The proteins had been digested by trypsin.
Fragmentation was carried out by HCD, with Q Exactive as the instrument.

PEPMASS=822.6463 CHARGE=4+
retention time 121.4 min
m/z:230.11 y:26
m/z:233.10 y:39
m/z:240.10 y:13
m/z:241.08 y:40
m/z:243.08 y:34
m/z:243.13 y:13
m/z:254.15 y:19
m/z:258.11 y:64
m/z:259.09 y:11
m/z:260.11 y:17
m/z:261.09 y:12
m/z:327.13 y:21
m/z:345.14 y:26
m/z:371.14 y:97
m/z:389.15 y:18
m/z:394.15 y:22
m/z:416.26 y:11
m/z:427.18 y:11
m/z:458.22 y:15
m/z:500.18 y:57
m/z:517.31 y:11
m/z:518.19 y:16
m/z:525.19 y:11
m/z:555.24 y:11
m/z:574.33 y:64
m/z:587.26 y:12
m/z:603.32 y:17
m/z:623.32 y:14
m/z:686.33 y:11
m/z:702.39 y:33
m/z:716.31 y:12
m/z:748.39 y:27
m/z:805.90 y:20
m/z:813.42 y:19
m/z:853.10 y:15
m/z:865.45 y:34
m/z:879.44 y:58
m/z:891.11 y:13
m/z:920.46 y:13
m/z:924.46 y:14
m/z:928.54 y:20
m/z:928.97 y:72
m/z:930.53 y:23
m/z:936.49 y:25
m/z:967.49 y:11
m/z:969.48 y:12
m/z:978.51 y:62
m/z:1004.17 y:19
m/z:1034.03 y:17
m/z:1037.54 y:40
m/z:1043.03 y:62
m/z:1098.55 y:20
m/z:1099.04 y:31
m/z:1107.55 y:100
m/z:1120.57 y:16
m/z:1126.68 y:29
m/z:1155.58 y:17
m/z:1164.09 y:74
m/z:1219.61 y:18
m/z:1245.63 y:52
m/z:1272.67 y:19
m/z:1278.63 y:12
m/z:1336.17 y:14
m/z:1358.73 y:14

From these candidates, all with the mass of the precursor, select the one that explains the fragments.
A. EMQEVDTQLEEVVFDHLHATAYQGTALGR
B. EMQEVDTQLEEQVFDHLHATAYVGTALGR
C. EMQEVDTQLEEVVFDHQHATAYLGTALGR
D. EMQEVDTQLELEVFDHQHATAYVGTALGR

Select A (EMQEVDTQLEEVVFDHLHATAYQGTALGR). In terms of matched b and y ions, the counts are 24 for A, 13 for B, 18 for C and 12 for D.

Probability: 99%
Peak assignments: internal TQ at 230.11, a2+ at 233.10, internal QE-H2O at 240.10, internal EE-H2O at 241.08, b2-H2O+ at 243.08, internal LE at 243.13, internal QE at 258.11, internal EE at 259.09, internal MQ at 260.11, b2+ at 261.09, internal DTQ-H2O at 327.13, internal DTQ at 345.14, b3-H2O+ at 371.14, b3+ at 389.15, y4+ at 416.26, internal DTQL at 458.22, b4-H2O+ at 500.18, y5+ at 517.31, b4+ at 518.19, y6+ at 574.33, y12++ at 623.32, y7+ at 702.39, y14++ at 748.39, y15++ at 805.90, y8+ at 865.45, y16++ at 879.44, y24+++ at 891.11, y17-NH3++ at 920.46, y17++ at 928.97, y9+ at 936.49, y18++ at 978.51, y19-H2O++ at 1034.03, y10+ at 1037.54, y19++ at 1043.03, y20-H2O++ at 1098.55, y20-NH3++ at 1099.04, y20++ at 1107.55, y21-NH3++ at 1155.58, y21++ at 1164.09, y22-NH3++ at 1219.61, y12+ at 1245.63, y23++ at 1278.63, y24++ at 1336.17, y13+ at 1358.73